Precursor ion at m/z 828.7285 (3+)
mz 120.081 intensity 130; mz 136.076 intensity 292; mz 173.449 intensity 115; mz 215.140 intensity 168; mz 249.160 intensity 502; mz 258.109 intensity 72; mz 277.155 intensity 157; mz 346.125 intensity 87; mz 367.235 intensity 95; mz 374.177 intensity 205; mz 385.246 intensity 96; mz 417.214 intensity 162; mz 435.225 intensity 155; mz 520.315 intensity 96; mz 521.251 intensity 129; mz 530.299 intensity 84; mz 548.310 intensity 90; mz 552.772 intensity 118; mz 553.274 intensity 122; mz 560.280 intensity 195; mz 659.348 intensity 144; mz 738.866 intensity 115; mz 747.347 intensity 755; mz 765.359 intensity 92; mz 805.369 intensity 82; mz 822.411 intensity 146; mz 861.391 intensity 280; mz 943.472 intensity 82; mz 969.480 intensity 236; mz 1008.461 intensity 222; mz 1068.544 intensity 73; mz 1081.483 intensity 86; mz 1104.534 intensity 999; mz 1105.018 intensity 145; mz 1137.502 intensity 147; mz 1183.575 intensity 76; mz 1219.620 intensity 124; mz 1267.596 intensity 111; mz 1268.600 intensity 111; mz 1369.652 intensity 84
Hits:
#1 YIGTGEKLEDIQEFNPEGMASR	probable
Mods: none
Monoisotopic mass: 2483.1639 Da
Explained intensity: 48%
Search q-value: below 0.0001
Fragment annotation: 747.347: y_7, 249.160: a_2, 136.076: imm(Y), 861.391: y_8, 1008.461: y_9, 374.177: y_7++, 417.214: b_4-H2O, 277.155: b_2, 435.225: b_4, 1137.502: y_10, 120.081: imm(F), 521.251: y_5, 1219.620: b_11, 738.866: b_13++, 258.109: internal QE

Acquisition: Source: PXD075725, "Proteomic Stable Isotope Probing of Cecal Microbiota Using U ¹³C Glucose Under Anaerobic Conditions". Conditions of this sample: organism: mouse cecal microbiota; treatment: 100% U-13C glucose labelling; medium: deoxygenated M9 medium with 0.3 g/L sodium thioglycolate; setting: anaerobic incubation. Digestion of the proteins employed trypsin. Spectra were acquired by HCD fragmentation; the instrument was Orbitrap Fusion Lumos.